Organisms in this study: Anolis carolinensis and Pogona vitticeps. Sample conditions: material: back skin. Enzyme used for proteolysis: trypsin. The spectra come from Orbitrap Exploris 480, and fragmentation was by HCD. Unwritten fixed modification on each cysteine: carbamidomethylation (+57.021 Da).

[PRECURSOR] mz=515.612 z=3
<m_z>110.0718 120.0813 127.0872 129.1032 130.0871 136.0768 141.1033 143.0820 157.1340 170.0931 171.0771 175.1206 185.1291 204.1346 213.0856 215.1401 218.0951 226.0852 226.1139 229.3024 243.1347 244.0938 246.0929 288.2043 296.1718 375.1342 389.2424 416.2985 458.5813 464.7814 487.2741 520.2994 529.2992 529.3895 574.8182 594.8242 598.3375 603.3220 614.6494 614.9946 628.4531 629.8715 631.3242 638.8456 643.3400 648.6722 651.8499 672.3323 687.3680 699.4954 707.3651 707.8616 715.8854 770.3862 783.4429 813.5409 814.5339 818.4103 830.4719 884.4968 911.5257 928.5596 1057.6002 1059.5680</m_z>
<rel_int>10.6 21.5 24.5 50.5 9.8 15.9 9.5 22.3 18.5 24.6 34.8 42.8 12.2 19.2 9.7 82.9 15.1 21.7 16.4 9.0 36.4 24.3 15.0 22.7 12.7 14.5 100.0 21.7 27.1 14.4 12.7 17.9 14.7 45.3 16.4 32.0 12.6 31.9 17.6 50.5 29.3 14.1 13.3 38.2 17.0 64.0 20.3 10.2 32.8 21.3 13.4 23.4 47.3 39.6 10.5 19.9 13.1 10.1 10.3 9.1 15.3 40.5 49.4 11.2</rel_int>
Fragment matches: 175.1206 = y1 +R, 288.2043 = y2 +I, 416.2985 = y3 +K, 529.3895 = y4 +I, 628.4531 = y5 +V, 699.4954 = y6 +A, 813.5409 = y7 +N, 928.5596 = y8 +D, 464.7814 = y8 2+, 1057.6002 = y9 +E, 529.2992 = y9 2+, 594.8242 = y10 2+ +M, 651.8499 = y11 2+ +N, 243.1347 = b2 +IE, 911.5257 = y8-NH3, 520.2994 = y9-H2O 2+, 643.3400 = y11-NH3 2+, 707.3651 = y12-H2O 2+, 707.8616 = y12-NH3 2+, 215.1401 = a2, 375.1342 = ENM internal
Top hit: IENMEDNAVIKIR
Estimated confidence: 0.99
Molecular formula: C65H113N19O22S | Theoretical neutral mass: 1543.8028 Da | Matched intensity: 38% | Cleavages seen: 11 of 12 | Protein match: Myosin-binding protein C, fast-type isoform X1 (MYBPC2, A0A6J0UT60) | Taxon: Pogona vitticeps | Neutral mass: 1543.814 Da | Order not fixed by the main ion series: I1-E2